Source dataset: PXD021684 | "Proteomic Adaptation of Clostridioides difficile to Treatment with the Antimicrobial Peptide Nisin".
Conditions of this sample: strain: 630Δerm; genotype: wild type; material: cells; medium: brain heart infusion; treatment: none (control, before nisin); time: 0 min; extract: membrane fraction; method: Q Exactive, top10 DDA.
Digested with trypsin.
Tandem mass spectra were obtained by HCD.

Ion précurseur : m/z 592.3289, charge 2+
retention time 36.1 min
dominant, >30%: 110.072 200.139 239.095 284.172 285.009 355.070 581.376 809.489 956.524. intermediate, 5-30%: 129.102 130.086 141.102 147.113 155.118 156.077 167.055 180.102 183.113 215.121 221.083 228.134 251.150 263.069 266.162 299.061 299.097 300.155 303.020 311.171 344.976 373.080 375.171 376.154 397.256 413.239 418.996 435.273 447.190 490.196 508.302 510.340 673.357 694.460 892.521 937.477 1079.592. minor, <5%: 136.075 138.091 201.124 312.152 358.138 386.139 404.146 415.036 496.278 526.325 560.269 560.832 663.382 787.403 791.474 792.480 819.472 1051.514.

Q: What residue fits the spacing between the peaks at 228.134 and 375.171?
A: With a residue mass of 147.035, methionine (M) with oxidation matches the gap of 147.037.

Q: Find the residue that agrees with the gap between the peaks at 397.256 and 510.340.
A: It works out to 113.084, which fits leucine or isoleucine (L/I) (residue mass 113.084).

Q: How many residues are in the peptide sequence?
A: 10 amino acid residues.

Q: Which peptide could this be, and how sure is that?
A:
  NLM[+15.9949]DLAIIHK | secure

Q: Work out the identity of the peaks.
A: 110.072 Imm-H, 129.102 y1-H2O, 130.086 y1-NH3, 147.113 y1, 200.139 a2, 228.134 b2, 251.150 internal-IH, 263.069 internal-M[+15.9949]D, 266.162 y2-H2O, 284.172 y2, 300.155 internal-DLA, 311.171 b3-CH4SO, 375.171 b3, 376.154 internal-LM[+15.9949]D, 397.256 y3, 413.239 internal-DLAI, 435.273 internal-AIIH, 447.190 internal-M[+15.9949]DLA, 490.196 b4, 510.340 y4, 581.376 y5, 694.460 y6, 787.403 b7, 791.474 y7-H2O, 809.489 y7, 892.521 y8-CH4SO, 956.524 y8

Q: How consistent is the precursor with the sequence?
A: Calc. m/z 592.3288, error +0.1 ppm.